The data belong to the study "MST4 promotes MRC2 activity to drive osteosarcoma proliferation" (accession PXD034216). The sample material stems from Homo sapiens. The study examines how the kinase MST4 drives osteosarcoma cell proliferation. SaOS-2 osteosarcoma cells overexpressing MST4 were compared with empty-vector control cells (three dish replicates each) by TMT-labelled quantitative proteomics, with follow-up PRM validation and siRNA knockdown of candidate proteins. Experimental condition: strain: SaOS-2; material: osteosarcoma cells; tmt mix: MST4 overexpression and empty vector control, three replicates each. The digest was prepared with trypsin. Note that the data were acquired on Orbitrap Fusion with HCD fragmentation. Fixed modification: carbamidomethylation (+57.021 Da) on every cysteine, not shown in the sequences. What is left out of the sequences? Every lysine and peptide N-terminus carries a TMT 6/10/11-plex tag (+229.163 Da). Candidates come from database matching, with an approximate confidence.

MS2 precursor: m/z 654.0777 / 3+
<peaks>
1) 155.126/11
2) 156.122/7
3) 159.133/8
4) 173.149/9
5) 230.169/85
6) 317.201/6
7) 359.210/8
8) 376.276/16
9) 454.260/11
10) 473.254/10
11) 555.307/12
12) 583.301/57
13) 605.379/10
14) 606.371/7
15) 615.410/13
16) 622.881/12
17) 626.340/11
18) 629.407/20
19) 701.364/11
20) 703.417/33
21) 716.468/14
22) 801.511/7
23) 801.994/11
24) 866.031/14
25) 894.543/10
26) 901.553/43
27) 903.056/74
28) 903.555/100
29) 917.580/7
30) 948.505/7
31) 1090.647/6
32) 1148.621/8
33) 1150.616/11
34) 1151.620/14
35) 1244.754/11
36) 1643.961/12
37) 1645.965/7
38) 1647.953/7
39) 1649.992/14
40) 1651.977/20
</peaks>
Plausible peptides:
1) EKPSKPTEK (prob. 99%)
Molecular formula: C77[13C]16H158N16[15N]4O24 | Error: -3.2 ppm | Explained intensity: 28% | Bond coverage: 5 of 8 | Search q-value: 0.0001 | Order not fixed by the main ion series: P3-K5, T7-E8
Annotation: tag ion 230.169, b1 359.210, y1 376.276, y3 606.371, y7(2+) 622.881, b5(2+) 629.407, y4 703.417, b2 716.468, y8(2+) 801.511, y7 1244.754